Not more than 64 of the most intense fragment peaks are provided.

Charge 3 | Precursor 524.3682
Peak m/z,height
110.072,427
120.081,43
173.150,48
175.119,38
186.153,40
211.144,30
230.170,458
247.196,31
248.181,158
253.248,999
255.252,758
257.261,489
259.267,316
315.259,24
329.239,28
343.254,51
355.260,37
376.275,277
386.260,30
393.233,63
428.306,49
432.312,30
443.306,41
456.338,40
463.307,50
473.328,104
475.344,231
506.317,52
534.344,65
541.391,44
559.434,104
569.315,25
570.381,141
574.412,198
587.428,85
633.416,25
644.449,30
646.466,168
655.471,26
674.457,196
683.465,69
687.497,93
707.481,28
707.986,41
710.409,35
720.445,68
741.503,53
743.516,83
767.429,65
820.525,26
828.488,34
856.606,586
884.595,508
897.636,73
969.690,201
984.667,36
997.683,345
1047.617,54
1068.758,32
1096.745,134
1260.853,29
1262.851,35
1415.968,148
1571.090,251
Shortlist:
1) (+229.16)-K(+229.16)SPLIVVK(+229.16): 0.99
Modified residues: a TMT 6/10/11-plex tag on the N-terminus, a TMT 6/10/11-plex tag on K1 and a TMT 6/10/11-plex tag on K8; Formula: C66[13C]12H138N13[15N]3O16; Calculated mass: 1570.0790 Da; Precursor mass error: +2.4 ppm; Cleavages seen: 7 of 7; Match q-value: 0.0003; Taxon: Pisum sativum; Observed mass: 1570.083 Da; Order not shown by the fragments: none
Assignments:
- y1, 376.275
- y2, 475.344
- y3, 574.412
- y4, 687.497
- y6, 897.636
- y7, 984.667
- b1, 587.428
- b2, 674.457
- b3++, 386.260
- b4, 884.595
- b5, 997.683
- b6, 1096.745
- a1, 559.434
- a2, 646.466
- a3, 743.516
- a4, 856.606
- a5, 969.690
- a6, 1068.758
- p, 1571.090
- whole tag, 230.170

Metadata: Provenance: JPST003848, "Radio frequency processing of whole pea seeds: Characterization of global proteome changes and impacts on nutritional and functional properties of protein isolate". Organism of origin: Lathyrus oleraceus subsp. oleraceus. Sample conditions: material: seed protein isolate. The proteins were cleaved with trypsin. The instrument used was Q Exactive.